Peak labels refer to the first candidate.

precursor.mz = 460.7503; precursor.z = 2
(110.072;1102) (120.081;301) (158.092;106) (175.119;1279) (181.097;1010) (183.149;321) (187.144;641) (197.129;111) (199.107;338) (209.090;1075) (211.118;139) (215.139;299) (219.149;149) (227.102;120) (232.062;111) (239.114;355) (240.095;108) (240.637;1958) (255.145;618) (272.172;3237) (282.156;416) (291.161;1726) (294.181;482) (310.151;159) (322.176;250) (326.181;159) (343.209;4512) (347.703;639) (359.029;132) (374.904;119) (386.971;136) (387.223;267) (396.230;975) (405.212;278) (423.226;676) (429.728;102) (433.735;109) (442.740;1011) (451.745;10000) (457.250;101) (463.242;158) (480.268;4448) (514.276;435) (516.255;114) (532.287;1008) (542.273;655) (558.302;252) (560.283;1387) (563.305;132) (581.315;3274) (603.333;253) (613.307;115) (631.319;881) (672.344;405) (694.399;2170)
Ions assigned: 175.119 [y1], 272.172 [y2], 343.209 [y3], 480.268 [y4], 240.637 [y4++], 581.315 [y5], 291.161 [y5++], 694.399 [y6], 347.703 [y6++], 396.230 [y7++], 227.102 [b2], 158.092 [y1-NH3], 255.145 [y2-NH3], 326.181 [y3-NH3], 463.242 [y4-NH3], 563.305 [y5-H2O], 282.156 [y5-H2O++], 387.223 [y7-H2O++], 209.090 [b2-H2O], 322.176 [b3-H2O], 423.226 [b4-H2O], 560.283 [b5-H2O], 631.319 [b6-H2O], 199.107 [a2], 451.745 [parent-H2O++], 187.144 [int. LT-CO], 197.129 [int. LT-H2O], 211.118 [int. TH-CO], 215.139 [int. LT], 239.114 [int. TH], 310.151 [int. THA], 110.072 [imm. H]
Call: EPLTHAPR - 99%
PTMs: none | Calculated monoisotopic mass: 919.4876 Da | Error: -1.6 ppm | Explained intensity: 85% | Protein: Zinc finger protein-like 1 (ZFPL1, O95159) | Organism: Homo sapiens | Observed mass: 919.486 Da

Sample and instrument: Origin (species): Homo sapiens. Peptide fragmentation: HCD.